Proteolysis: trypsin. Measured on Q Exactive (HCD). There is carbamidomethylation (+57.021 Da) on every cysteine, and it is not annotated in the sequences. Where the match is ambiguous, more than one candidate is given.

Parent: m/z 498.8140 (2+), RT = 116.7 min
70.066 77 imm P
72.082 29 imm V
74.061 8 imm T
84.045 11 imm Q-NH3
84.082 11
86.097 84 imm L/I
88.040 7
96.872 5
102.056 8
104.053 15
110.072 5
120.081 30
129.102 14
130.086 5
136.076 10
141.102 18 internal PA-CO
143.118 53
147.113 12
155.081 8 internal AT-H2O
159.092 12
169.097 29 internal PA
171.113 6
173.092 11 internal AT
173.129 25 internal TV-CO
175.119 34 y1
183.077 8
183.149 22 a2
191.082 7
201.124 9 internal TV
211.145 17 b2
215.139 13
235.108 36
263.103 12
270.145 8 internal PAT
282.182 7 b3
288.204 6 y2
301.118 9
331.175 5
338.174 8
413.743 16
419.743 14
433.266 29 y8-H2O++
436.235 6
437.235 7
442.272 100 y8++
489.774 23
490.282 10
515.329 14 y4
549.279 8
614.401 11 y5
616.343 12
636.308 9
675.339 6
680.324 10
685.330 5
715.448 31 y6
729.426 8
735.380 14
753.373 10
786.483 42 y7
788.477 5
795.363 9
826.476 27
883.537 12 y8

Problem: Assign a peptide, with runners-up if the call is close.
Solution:
1. LPATVQVLR (0.99)

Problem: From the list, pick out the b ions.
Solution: b2 and b3.

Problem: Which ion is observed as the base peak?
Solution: Peak at m/z 442.272, assigned y8++: the last 8 residues (PATVQVLR), charge 2+.